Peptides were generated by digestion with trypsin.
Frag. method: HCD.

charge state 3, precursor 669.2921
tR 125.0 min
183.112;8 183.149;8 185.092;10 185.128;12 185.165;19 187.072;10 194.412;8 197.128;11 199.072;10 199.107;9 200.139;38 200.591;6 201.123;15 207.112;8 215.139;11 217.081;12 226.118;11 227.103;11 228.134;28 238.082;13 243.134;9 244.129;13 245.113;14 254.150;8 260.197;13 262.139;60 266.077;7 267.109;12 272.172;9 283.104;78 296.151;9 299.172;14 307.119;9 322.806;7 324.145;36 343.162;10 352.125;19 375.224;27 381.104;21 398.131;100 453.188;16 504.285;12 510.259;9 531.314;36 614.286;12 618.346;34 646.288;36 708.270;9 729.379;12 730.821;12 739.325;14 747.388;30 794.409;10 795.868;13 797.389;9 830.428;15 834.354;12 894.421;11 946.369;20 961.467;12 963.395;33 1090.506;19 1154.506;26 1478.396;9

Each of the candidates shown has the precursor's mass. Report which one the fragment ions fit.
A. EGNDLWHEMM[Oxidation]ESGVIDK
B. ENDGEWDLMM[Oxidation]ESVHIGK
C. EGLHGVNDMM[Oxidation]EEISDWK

Selected: A, EGNDLWHEMM[Oxidation]ESGVIDK. Counting the matched b and y ions gives 11 for A, 1 for B and 1 for C.

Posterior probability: 0.98
Matched peaks:
ion	m/z
b2	187.072
int. ES-H2O	199.072
int. ES	217.081
y2-H2O	244.129
y2-NH3	245.113
y2	262.139
int. HE	267.109
b3-H2O	283.104
int. WH-CO	296.151
int. WH	324.145
int. NDL	343.162
y3	375.224
b4-H2O	398.131
int. WHE	453.188
y5	531.314
y11-CH4SO^2+	614.286
y6	618.346
y11^2+	646.288
y7-H2O	729.379
y12^2+	739.325
y7	747.388
y13^2+	795.868
y8-CH4SO	830.428
b7-H2O	834.354
y8	894.421
y9-CH4SO	961.467
b8-H2O	963.395
y10-CH4SO	1090.506
y10	1154.506